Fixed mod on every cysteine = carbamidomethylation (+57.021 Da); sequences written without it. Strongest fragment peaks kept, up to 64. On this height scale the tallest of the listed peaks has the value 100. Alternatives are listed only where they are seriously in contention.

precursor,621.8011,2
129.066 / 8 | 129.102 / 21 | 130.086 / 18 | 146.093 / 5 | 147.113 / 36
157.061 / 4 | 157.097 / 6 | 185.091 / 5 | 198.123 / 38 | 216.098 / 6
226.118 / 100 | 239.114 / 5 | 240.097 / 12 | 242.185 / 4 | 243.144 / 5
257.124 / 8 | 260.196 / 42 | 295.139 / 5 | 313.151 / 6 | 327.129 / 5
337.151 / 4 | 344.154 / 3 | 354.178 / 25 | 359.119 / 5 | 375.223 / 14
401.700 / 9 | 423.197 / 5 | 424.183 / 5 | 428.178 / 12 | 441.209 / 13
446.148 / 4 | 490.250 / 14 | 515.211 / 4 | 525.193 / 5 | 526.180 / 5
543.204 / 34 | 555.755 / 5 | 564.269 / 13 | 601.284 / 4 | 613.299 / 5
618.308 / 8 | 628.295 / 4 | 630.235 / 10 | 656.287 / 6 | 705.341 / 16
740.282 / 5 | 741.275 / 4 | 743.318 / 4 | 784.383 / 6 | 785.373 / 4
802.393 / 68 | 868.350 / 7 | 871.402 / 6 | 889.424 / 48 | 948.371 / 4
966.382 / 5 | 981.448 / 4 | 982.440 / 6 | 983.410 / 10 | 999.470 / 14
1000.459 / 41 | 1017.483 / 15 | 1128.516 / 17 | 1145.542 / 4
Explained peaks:
- 147.113: y1 +K
- 260.196: y2 +L
- 375.223: y3 +D
- 490.250: y4 +D
- 618.308: y5 +Q
- 705.341: y6 +S
- 802.393: y7 +P
- 401.700: y7²⁺
- 889.424: y8 +S
- 1017.483: y9 +Q
- 1145.542: y10 +Q
- 226.118: b2 +PQ
- 354.178: b3 +Q
- 441.209: b4 +S
- 983.410: b9
- 129.102: y1-H2O
- 130.086: y1-NH3
- 242.185: y2-H2O
- 601.284: y5-NH3
- 784.383: y7-H2O
- 785.373: y7-NH3
- 999.470: y9-H2O
- 1000.459: y9-NH3
- 1128.516: y10-NH3
- 564.269: y10-H2O²⁺
- 337.151: b3-NH3
- 423.197: b4-H2O
- 424.183: b4-NH3
- 966.382: b9-NH3
- 198.123: a2
- 157.097: SP-CO internal
- 185.091: SP internal
- 216.098: QS internal
- 257.124: QQ internal
- 295.139: QSP-H2O internal
- 313.151: QSP internal
- 344.154: QQS internal
- 359.119: QDD internal
- 428.178: PSQD internal
- 446.148: SQDD internal
- 543.204: PSQDD internal
- 656.287: PSQDDL internal
First choice: PQQSPSQDDLK
Confidence: 99%
Other contenders: nothing close
PTMs: none; Formula: C51H83N15O21; Precursor mass error: -0.9 ppm; Explained intensity: 86%; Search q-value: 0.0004; Protein's organism: Cupriavidus metallidurans; Order not fixed by the main ion series: none

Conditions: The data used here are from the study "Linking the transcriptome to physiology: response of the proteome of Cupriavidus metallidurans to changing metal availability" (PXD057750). Sample source (organism): Cupriavidus metallidurans CH34. The sample: medium: Tris-buffered mineral salt medium with sodium gluconate. Proteins were subjected to digestion with trypsin. Instrument used: Orbitrap Exploris 480. Fragmentation used: HCD.